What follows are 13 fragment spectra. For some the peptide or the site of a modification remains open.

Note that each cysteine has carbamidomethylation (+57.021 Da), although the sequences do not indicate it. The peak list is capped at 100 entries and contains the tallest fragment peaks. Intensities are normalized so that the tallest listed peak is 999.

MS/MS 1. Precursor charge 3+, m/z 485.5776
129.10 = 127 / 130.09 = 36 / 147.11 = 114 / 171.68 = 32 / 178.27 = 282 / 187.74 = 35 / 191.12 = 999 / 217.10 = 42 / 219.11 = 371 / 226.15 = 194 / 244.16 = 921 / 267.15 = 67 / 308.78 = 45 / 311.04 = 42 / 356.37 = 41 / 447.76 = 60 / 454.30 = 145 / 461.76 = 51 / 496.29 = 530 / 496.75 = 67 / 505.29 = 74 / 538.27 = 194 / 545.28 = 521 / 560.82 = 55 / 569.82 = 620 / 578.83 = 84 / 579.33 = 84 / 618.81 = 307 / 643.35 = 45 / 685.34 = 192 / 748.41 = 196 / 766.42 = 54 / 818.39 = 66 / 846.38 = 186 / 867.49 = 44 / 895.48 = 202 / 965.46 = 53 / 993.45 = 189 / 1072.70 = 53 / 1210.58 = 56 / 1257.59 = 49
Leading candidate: AFFPSRQS(+79.97)PLPK - 90%; or AFFPS(+79.97)RQSPLPK - 10%
Positional isomers that this scan does not fully resolve.
Identified fragments for the first candidate: [(147.11, "y1"), (244.16, "y2"), (454.30, "y4"), (496.75, "y8++"), (545.28, "y9++"), (618.81, "y10++"), (219.11, "b2"), (129.10, "y1-H2O"), (130.09, "y1-NH3"), (226.15, "y2-H2O"), (447.76, "y8-H3PO4++"), (496.29, "y9-H3PO4++"), (569.82, "y10-H3PO4++"), (643.35, "y11-H3PO4++"), (191.12, "a2")]

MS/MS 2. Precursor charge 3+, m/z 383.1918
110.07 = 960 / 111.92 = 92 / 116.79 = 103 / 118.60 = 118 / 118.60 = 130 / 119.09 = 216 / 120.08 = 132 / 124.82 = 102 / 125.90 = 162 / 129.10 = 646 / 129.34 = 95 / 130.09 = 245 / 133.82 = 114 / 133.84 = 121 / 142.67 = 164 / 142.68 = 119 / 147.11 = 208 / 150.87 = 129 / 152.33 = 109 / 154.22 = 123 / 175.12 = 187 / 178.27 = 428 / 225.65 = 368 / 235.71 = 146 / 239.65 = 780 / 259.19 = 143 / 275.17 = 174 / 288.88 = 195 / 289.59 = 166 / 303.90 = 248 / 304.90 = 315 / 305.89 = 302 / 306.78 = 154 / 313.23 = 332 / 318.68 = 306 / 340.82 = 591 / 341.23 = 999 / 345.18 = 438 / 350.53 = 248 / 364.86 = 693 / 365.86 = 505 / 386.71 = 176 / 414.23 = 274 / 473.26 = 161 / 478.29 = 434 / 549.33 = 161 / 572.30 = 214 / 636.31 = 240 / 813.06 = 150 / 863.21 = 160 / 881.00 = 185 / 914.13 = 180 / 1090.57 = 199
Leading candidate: RAIHASPS(+79.97)TK - 60%; or RAIHAS(+79.97)PSTK - 20%; or RAIHASPST(+79.97)K - 15%
Positional isomers that this scan does not fully resolve.
Identified fragments for the first candidate: [(147.11, "y1"), (341.23, "b3"), (478.29, "b4"), (239.65, "b4++"), (549.33, "b5"), (275.17, "b5++"), (318.68, "b6++"), (129.10, "y1-H2O"), (130.09, "y1-NH3"), (414.23, "y4-H3PO4"), (572.30, "y6-H3PO4"), (313.23, "a3"), (350.53, "prec-H3PO4+++"), (110.07, "immonium H")]

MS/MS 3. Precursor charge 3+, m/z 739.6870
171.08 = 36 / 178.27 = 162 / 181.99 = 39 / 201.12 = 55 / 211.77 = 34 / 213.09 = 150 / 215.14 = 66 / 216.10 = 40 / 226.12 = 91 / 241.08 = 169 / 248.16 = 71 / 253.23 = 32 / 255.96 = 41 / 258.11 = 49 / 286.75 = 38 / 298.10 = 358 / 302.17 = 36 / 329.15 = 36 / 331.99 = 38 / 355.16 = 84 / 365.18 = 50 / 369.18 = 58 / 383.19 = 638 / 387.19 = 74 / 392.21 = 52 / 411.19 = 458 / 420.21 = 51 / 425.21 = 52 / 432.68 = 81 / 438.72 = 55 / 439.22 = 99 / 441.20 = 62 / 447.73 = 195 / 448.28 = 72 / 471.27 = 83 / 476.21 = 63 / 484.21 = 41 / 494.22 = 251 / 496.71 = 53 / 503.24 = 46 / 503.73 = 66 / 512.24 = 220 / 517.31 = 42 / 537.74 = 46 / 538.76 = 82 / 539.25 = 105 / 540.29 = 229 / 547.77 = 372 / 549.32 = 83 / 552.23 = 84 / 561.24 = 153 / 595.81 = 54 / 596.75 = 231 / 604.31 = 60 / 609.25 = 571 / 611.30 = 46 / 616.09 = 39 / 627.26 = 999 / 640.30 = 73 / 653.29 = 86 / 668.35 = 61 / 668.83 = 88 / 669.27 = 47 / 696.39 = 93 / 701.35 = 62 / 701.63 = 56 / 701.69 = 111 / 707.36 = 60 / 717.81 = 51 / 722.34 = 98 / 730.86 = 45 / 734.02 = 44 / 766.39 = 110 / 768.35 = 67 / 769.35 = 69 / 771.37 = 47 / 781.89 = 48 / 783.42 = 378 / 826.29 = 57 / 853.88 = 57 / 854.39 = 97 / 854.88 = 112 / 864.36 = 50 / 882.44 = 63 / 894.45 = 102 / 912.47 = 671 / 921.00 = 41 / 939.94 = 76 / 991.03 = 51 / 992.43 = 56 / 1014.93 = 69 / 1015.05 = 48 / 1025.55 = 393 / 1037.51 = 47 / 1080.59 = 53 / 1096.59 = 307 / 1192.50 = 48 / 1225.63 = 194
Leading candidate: RKDAS(+79.97)PEQEAIESFTSLTK - 99%
Identified fragments: [(248.16, "y2"), (448.28, "y4"), (549.32, "y5"), (696.39, "y6"), (783.42, "y7"), (912.47, "y8"), (1025.55, "y9"), (1096.59, "y10"), (1225.63, "y11"), (471.27, "b4"), (864.36, "b7"), (432.68, "b7++"), (992.43, "b8"), (496.71, "b8++"), (561.24, "b9++"), (1192.50, "b10"), (596.75, "b10++"), (653.29, "b11++"), (717.81, "b12++"), (668.35, "y12-H2O++"), (781.89, "y14-NH3++"), (540.29, "b5-H3PO4"), (766.39, "b7-H3PO4"), (894.45, "b8-H3PO4"), (447.73, "b8-H3PO4++"), (512.24, "b9-H3PO4++"), (552.23, "b9-H2O++"), (547.77, "b10-H3PO4++"), (604.31, "b11-H3PO4++"), (668.83, "b12-H3PO4++"), (201.12, "internal SL"), (215.14, "internal LT"), (258.11, "internal EQ"), (302.17, "internal TSL"), (329.15, "internal QEA"), (355.16, "internal PEQ"), (484.21, "internal PEQE")]

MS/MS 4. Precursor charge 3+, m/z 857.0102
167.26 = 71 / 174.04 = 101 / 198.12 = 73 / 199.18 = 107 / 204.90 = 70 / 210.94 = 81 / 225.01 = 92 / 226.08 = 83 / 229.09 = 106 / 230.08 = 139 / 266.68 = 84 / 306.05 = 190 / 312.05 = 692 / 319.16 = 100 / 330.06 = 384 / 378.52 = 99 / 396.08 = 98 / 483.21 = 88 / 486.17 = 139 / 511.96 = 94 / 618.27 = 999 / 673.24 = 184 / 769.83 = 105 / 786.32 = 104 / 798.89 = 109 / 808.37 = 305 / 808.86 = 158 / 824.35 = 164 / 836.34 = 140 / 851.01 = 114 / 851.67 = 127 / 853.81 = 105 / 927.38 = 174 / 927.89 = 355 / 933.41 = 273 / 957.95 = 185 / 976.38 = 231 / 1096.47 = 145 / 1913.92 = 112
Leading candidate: unidentified

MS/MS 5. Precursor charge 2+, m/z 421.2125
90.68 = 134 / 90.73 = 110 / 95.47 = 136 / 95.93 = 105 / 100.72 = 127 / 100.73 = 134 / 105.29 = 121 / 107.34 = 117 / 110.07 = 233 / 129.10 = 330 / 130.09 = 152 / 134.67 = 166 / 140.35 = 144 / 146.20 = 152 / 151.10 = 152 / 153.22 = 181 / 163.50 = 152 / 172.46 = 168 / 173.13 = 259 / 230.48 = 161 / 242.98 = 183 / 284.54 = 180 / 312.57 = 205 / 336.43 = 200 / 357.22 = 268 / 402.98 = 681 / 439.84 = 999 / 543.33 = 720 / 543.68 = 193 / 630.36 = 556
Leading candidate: LSSVIS(+79.97)R - 75%; or LSS(+79.97)VISR - 20%
Positional isomers that this scan does not fully resolve.
Identified fragments for the first candidate: [(357.22, "y3-H3PO4"), (543.33, "y5-H3PO4"), (630.36, "y6-H3PO4"), (173.13, "a2")]

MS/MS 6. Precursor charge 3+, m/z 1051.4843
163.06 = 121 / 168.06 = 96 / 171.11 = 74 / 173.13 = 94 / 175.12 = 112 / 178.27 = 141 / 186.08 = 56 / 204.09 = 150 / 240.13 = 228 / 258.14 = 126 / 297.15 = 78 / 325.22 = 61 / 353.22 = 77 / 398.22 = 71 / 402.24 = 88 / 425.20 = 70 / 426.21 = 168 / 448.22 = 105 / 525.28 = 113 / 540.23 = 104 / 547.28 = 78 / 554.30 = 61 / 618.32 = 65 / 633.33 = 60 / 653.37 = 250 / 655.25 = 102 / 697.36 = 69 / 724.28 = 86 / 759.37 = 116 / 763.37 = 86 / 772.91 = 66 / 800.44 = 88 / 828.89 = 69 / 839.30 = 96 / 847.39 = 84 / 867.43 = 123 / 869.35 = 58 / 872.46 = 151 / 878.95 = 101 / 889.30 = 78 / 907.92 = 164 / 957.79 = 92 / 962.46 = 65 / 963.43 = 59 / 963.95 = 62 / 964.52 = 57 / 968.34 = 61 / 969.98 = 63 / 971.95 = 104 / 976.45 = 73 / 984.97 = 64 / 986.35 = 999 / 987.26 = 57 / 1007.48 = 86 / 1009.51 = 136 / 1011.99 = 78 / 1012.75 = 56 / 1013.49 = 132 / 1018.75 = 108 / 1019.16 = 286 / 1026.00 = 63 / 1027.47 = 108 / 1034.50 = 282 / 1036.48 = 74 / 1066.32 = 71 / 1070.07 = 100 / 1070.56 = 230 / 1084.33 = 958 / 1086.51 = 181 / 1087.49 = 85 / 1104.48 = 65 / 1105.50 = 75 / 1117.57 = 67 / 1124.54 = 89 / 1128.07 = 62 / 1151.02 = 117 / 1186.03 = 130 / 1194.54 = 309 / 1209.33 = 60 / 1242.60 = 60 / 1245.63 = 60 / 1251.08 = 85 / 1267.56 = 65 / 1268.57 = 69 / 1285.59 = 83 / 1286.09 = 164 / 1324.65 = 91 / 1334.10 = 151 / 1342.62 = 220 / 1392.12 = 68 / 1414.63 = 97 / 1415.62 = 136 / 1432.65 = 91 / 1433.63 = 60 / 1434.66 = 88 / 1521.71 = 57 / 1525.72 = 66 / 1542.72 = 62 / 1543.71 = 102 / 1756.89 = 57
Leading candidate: GLSINS(+79.97)LSETQQSAMNSSLDHLQNDLNR - 95%
Identified fragments: [(175.12, "y1"), (402.24, "y3"), (759.37, "y6"), (872.46, "y7"), (1009.51, "y8"), (1124.54, "y9"), (1324.65, "y11"), (1525.72, "y13"), (763.37, "y13++"), (828.89, "y14++"), (907.92, "y16++"), (971.95, "y17++"), (1086.51, "y19++"), (1151.02, "y20++"), (1194.54, "y21++"), (1251.08, "y22++"), (171.11, "b2"), (258.14, "b3"), (1027.47, "y18-NH3++"), (1186.03, "y21-NH3++"), (1285.59, "y23-H3PO4++"), (1342.62, "y24-H3PO4++"), (240.13, "b3-H2O"), (353.22, "b4-H2O"), (1286.09, "y23-H3PO4++ isotope")]

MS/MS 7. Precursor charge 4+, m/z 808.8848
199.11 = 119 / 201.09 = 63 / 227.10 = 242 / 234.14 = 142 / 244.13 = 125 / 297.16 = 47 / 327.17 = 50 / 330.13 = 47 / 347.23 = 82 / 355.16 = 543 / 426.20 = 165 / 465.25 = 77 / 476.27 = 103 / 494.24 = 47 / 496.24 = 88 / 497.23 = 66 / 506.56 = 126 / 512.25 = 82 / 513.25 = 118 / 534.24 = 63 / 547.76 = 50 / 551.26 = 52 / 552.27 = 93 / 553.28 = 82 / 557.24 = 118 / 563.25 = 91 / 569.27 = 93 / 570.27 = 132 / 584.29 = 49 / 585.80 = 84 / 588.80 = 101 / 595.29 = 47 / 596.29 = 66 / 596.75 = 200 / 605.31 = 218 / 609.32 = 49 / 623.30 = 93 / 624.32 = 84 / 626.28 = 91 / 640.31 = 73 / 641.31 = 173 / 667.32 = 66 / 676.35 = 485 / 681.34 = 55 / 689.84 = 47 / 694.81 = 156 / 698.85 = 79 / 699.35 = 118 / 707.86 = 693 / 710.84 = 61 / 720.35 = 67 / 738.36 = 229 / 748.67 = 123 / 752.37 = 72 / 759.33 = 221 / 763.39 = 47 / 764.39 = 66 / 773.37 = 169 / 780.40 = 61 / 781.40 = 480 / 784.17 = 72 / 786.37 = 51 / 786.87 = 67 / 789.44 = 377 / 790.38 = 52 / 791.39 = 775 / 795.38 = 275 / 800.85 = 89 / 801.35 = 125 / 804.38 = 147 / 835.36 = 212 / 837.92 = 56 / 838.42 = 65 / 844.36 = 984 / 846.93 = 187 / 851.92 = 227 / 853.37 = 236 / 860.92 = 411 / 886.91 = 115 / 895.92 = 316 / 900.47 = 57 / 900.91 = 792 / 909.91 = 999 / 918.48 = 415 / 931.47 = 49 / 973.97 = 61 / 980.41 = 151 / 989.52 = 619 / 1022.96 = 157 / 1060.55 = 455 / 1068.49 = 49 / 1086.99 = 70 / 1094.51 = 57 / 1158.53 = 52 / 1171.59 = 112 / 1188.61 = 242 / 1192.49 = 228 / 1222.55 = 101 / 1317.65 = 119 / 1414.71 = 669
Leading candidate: RRFSS(+79.97)EHPDPVETSIPEQAAEIAEELSK - 50%; or RRFS(+79.97)SEHPDPVETSIPEQAAEIAEELSK - 45%
Positional isomers that this scan does not fully resolve.
Identified fragments for the first candidate: [(234.14, "y2"), (347.23, "y3"), (476.27, "y4"), (605.31, "y5"), (676.35, "y6"), (789.44, "y7"), (918.48, "y8"), (989.52, "y9"), (1060.55, "y10"), (1188.61, "y11"), (1317.65, "y12"), (1414.71, "y13"), (707.86, "y13++"), (980.41, "b7"), (1192.49, "b9"), (596.75, "b9++"), (694.81, "b11++"), (759.33, "b12++"), (506.56, "b12+++"), (853.37, "b14++"), (909.91, "b15++"), (1022.96, "b17++"), (1086.99, "b18++"), (748.67, "b19+++"), (1222.55, "b21++"), (900.47, "y8-H2O"), (1171.59, "y11-NH3"), (585.80, "y11-H2O++"), (698.85, "y13-H2O++"), (699.35, "y13-NH3++"), (1094.51, "b9-H3PO4"), (547.76, "b9-H3PO4++"), (596.29, "b10-H3PO4++"), (800.85, "b13-H2O++"), (844.36, "b14-H2O++"), (860.92, "b15-H3PO4++"), (900.91, "b15-H2O++"), (973.97, "b17-H3PO4++"), (804.38, "prec-H2O++++"), (199.11, "internal PE-CO"), (201.09, "internal AE"), (227.10, "internal PE"), (330.13, "internal AEE"), (355.16, "internal PEQ"), (426.20, "internal PEQA"), (497.23, "internal PEQAA"), (626.28, "internal PEQAAE"), (801.35, "b13-H2O++ isotope")]

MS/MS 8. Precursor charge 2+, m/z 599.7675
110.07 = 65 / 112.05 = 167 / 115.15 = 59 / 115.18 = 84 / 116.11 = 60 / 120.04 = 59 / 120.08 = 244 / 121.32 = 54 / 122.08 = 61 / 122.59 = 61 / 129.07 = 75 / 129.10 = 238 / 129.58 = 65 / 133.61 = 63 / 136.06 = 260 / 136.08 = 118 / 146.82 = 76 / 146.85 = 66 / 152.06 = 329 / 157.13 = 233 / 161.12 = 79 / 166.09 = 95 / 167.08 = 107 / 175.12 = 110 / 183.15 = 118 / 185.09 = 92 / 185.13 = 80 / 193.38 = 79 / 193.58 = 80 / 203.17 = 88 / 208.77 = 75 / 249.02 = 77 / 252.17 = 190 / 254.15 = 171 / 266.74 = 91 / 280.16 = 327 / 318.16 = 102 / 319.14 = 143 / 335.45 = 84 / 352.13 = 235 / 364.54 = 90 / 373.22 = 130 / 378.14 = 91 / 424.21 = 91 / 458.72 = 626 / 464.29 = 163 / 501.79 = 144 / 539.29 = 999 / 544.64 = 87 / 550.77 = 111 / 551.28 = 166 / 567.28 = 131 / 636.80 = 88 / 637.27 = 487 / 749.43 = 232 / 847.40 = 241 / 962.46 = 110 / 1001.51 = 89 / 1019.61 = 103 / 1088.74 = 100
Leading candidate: ALS(+79.97)PIPS(+79.97)PTR - 98%
Identified fragments: [(175.12, "y1"), (373.22, "y3"), (637.27, "y5"), (319.14, "y5++"), (847.40, "y7"), (424.21, "y7++"), (185.13, "b2"), (352.13, "b3"), (539.29, "y5-H3PO4"), (749.43, "y7-H3PO4"), (458.72, "y8-H3PO4++"), (254.15, "b3-H3PO4"), (464.29, "b5-H3PO4"), (157.13, "a2"), (550.77, "prec-H3PO4++"), (378.14, "internal LS(+79.97)P")]

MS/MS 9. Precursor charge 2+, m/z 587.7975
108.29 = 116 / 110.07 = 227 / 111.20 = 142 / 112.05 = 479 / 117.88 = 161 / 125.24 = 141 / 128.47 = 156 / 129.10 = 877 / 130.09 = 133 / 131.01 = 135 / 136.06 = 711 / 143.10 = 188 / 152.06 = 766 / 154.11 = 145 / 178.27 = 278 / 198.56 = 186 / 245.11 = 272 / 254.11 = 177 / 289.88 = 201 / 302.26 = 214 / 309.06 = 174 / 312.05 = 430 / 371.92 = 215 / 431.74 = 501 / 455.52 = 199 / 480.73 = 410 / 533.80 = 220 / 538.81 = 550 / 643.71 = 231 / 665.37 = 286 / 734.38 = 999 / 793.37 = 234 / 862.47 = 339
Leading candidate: not identified

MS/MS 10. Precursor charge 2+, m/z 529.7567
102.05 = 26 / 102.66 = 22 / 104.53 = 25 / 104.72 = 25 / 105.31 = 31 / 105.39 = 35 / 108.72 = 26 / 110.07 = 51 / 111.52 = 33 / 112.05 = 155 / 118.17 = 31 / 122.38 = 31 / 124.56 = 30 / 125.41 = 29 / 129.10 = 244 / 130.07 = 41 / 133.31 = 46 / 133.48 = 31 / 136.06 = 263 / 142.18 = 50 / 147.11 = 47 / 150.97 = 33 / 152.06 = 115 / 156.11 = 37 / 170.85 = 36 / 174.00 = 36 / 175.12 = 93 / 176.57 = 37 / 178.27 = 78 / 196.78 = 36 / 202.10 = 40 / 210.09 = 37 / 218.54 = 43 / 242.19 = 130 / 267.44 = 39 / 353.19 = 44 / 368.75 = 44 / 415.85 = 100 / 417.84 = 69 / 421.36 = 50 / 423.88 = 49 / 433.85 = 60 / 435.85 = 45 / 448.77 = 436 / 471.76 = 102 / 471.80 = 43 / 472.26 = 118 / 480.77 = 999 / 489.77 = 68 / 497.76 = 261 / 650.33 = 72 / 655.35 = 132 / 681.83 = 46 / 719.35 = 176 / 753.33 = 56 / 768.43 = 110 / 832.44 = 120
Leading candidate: KLS(+79.97)M(+15.99)SQLR - 90%; or KLSM(+15.99)S(+79.97)QLR - 5%
Positional isomers that this scan does not fully resolve.
Identified fragments for the first candidate: [(175.12, "y1"), (650.33, "y5"), (242.19, "b2"), (719.35, "y6-H3PO4"), (753.33, "y6-CH4SO"), (832.44, "y7-H3PO4"), (480.77, "prec-H3PO4++"), (497.76, "prec-CH4SO++")]

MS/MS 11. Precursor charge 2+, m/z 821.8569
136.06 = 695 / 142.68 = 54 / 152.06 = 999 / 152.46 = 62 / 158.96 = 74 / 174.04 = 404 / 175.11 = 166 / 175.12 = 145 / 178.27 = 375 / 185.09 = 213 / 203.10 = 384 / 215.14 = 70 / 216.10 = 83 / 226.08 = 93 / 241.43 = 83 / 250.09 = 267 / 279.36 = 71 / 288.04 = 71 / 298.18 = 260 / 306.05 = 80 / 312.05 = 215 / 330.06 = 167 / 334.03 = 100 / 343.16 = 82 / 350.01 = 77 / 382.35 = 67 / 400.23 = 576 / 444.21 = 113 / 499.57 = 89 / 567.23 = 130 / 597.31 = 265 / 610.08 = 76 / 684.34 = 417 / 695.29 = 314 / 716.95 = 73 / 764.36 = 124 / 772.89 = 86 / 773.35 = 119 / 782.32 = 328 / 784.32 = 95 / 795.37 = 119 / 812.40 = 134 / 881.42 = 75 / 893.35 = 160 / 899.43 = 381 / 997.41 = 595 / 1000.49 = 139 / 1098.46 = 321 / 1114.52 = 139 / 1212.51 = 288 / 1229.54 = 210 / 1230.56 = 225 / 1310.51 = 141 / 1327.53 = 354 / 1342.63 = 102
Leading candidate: TTIDNTSQSGAS(+79.97)PQR - 99%
Identified fragments: [(175.12, "y1"), (400.23, "y3"), (567.23, "y4"), (695.29, "y6"), (782.32, "y7"), (997.41, "y9"), (1098.46, "y10"), (1212.51, "y11"), (1327.53, "y12"), (203.10, "b2"), (597.31, "y6-H3PO4"), (684.34, "y7-H3PO4"), (812.40, "y8-H3PO4"), (893.35, "y8-NH3"), (899.43, "y9-H3PO4"), (1000.49, "y10-H3PO4"), (1114.52, "y11-H3PO4"), (1229.54, "y12-H3PO4"), (1342.63, "y13-H3PO4"), (185.09, "b2-H2O"), (298.18, "b3-H2O"), (175.11, "a2"), (215.14, "internal TI"), (216.10, "internal NT"), (343.16, "internal IDN"), (444.21, "internal TIDN"), (1230.56, "y12-H3PO4 isotope")]

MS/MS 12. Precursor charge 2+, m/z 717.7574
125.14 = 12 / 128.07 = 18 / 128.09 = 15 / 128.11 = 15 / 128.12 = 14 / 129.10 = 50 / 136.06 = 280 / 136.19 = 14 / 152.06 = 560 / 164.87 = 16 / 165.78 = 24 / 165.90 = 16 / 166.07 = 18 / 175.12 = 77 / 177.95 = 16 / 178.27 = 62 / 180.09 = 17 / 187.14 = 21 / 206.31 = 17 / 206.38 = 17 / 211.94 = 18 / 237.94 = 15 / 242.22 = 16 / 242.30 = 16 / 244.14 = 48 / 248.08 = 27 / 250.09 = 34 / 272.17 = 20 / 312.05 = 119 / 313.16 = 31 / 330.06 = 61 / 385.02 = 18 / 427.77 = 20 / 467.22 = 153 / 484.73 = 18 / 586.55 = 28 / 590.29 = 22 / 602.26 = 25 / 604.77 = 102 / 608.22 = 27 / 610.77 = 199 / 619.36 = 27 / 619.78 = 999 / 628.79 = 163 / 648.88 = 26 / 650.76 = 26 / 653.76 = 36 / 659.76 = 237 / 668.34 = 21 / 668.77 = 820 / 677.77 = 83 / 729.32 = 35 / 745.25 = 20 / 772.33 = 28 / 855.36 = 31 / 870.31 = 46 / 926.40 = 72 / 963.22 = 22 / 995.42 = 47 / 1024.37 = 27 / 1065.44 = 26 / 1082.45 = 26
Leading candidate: RSS(+79.97)AGS(+79.97)FDYER - 90%; or RS(+79.97)SAGS(+79.97)FDYER - 10%
Positional isomers that this scan does not fully resolve.
Identified fragments for the first candidate: [(175.12, "y1"), (467.22, "y3"), (729.32, "y5"), (1024.37, "y8"), (244.14, "b2"), (855.36, "y7-H3PO4"), (926.40, "y8-H3PO4"), (313.16, "b3-H3PO4"), (608.22, "b6-H3PO4"), (870.31, "b8-H3PO4"), (668.77, "prec-H3PO4++")]

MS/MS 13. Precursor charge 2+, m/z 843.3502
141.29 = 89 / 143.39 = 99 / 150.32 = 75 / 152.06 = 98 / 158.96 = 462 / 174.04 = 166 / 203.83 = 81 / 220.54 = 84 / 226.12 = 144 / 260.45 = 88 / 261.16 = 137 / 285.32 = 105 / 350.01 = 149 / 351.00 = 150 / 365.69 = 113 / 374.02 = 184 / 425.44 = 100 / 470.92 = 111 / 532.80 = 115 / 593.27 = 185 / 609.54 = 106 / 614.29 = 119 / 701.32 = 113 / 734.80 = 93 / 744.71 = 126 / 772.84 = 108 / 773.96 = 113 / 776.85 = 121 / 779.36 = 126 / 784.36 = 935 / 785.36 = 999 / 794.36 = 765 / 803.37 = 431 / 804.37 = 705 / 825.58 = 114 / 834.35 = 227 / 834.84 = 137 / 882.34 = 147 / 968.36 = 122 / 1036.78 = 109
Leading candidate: none found

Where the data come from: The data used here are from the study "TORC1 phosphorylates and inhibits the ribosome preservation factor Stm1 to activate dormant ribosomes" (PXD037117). The study's record names Saccharomyces cerevisiae and Homo sapiens. Measured on Orbitrap Fusion Lumos.